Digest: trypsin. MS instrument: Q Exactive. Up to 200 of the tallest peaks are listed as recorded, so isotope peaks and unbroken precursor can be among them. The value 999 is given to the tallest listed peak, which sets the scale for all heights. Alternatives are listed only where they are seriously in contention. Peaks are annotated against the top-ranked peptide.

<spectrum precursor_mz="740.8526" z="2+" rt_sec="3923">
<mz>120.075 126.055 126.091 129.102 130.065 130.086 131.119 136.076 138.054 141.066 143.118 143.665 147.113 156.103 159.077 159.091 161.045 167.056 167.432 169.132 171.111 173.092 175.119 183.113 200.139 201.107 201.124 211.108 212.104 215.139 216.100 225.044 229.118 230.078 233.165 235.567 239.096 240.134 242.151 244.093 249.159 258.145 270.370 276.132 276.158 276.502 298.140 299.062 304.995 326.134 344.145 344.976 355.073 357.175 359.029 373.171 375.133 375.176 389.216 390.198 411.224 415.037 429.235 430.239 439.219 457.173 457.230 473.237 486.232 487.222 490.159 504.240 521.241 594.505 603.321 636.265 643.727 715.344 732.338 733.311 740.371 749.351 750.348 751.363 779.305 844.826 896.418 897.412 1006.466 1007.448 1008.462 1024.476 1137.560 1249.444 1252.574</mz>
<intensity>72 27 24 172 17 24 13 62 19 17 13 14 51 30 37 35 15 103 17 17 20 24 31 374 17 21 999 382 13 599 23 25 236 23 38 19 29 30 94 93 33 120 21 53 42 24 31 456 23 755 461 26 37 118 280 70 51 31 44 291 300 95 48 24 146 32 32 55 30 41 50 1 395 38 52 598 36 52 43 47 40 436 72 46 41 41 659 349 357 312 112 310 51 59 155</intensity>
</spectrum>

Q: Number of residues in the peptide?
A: The peptide is 12 residues long.

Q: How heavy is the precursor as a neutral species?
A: Evaluating 2 × (m/z − 1.00728) gives 1479.691 Da.

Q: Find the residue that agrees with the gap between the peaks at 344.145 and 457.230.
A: A residue mass of 113.084, that of leucine or isoleucine (L/I), matches the observed gap of 113.085.

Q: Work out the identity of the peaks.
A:
y1 +K	147.113
y2 +E	276.158
y3 +N	390.198
y4 +M	521.241
y5 +D	636.265
y6 +I	749.351
y6++	375.176
y7 +F	896.418
y8 +Q	1024.476
y9 +I	1137.560
b2 +EV	229.118
b3 +D	344.145
b4 +I	457.230
y1-H2O	129.102
y1-NH3	130.086
y2-H2O	258.145
y3-NH3	373.171
y8-H2O	1006.466
y8-NH3	1007.448
b2-H2O	211.108
b3-H2O	326.134
b4-H2O	439.219
a2	201.124
a4	429.235
precursor-NH3++	732.338
int(NE-CO)	216.100
int(IQ)	242.151
int(NE)	244.093
int(QF)	276.132
int(DIQ)	357.175
int(MNE)	375.133
int(IQF)	389.216
int(DMNE)	490.159
a4 isotope	430.239
y6 isotope	750.348

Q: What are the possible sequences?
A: EVDIQFIDMNEK
Certainty: very strong

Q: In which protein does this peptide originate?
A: V-type proton ATPase subunit a, putative (PF3D7_0806800, Q8IAQ8), residues 31 to 42.

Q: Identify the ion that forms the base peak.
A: At m/z 201.124: a2, corresponding to the first 2 residues (EV), charge 1+, minus CO.

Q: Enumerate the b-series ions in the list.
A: b2, b3 and b4.